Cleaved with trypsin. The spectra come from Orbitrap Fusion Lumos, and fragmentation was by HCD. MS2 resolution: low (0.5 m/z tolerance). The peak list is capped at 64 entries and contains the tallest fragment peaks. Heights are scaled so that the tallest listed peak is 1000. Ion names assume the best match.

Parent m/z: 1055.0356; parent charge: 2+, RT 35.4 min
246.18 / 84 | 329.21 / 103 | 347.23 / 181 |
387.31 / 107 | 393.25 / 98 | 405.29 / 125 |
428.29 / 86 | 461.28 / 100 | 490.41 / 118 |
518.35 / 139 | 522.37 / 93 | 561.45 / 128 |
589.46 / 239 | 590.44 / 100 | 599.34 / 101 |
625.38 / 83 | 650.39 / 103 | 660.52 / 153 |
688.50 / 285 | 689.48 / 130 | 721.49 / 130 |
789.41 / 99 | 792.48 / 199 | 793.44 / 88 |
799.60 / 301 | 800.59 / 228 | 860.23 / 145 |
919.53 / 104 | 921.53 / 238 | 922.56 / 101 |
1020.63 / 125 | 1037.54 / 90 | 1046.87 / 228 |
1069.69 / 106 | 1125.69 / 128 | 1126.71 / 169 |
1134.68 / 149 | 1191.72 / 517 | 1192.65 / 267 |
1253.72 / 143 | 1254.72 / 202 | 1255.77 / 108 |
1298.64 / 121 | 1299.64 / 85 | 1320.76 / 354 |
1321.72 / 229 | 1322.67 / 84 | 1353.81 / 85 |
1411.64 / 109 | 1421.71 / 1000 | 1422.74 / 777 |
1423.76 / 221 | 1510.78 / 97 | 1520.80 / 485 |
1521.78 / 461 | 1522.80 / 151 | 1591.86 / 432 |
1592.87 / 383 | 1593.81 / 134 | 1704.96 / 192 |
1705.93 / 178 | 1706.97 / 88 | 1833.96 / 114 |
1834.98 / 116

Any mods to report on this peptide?
No, nothing to report.

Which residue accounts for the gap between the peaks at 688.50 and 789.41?
For a gap of 100.91, the match is threonine (T), with residue mass 101.05.

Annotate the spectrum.
  393.25 y3
  522.37 y4
  650.39 y5
  721.49 y6
  792.48 y7
  921.53 y8
  1020.63 y9
  1134.68 y10
  1191.72 y11
  1320.76 y12
  1421.71 y13
  1520.80 y14
  1591.86 y15
  1704.96 y16
  1833.96 y17
  405.29 b3
  518.35 b4
  589.46 b5
  688.50 b6
  789.41 b7
  387.31 b3-H2O
  490.41 a4
  561.45 a5
  660.52 a6
  590.44 b5 M+1
  689.48 b6 M+1
  793.44 y7 M+1
  922.56 y8 M+1
  1192.65 y11 M+1
  1321.72 y12 M+1
  1422.74 y13 M+1
  1521.78 y14 M+1
  1592.87 y15 M+1
  1705.93 y16 M+1
  1834.98 y17 M+1

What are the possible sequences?
1. KFELAVTEGNVEAAQEAFR, 0.99

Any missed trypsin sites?
Missed sites: 1, after K1.

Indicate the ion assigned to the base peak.
It is y13 at m/z 1421.71: the last 13 residues (TEGNVEAAQEAFR), charge 1+.